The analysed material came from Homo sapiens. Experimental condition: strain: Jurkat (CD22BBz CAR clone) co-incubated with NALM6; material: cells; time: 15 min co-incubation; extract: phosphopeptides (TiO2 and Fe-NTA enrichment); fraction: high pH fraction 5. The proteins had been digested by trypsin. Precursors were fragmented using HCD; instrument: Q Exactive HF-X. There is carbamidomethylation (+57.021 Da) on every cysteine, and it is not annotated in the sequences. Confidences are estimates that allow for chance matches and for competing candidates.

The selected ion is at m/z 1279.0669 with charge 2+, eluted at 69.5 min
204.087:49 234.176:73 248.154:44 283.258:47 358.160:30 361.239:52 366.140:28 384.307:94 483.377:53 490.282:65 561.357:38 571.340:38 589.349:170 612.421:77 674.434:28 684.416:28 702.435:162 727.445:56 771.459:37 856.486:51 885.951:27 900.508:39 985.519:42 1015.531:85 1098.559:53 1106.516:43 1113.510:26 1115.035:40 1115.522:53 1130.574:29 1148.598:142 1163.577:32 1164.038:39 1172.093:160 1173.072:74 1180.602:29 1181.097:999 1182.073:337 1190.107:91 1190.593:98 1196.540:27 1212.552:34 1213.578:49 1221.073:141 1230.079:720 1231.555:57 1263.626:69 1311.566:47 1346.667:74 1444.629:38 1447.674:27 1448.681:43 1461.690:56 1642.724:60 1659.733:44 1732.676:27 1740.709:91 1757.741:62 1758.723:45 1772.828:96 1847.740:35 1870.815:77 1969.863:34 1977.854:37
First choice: K[Label:2H(4)]DIEVLS[Phospho]EDT[Phospho]DYEEDEVTK[Label:2H(4)]K[Label:2H(4)]
Probability correct: 0.99
PTMs: a SILAC label on K1, phosphorylation on S7, phosphorylation on T10, a SILAC label on K19 and a SILAC label on K20
Formula: C101H151[2H]12N23O49P2
Theoretical neutral mass: 2556.1198 Da
Error: -0.2 ppm
Matched intensity: 50%
Cleavages seen: 15 of 19
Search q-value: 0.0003
From protein: AT-rich interactive domain-containing protein 4B (ARID4B, Q4LE39)
Precursor neutral mass: 2556.119 Da
Labelled peaks: 283.258 is y2; 384.307 is y3; 483.377 is y4; 612.421 is y5; 727.445 is y6; 856.486 is y7; 985.519 is y8; 1148.598 is y9; 1263.626 is y10; 1444.629 is y11; 248.154 is b2; 361.239 is b3; 490.282 is b4; 589.349 is b5; 702.435 is b6; 1113.510 is b9; 1130.574 is y9-H2O; 1346.667 is y11-H3PO4; 1461.690 is y12-H3PO4; 1757.741 is y14-H3PO4; 1870.815 is y15-H3PO4; 1969.863 is y16-H3PO4; 1106.516 is y18-H3PO4++; 1164.038 is y19-H3PO4++; 571.340 is b5-H2O; 684.416 is b6-H2O; 771.459 is b7-H3PO4; 900.508 is b8-H3PO4; 1015.531 is b9-H3PO4; 1196.540 is b10-H3PO4; 1311.566 is b11-H3PO4; 1847.740 is b15-H3PO4; 561.357 is a5; 1230.079 is precursor-H3PO4++; 234.176 is int TK[Label:2H(4)]; 358.160 is int DIE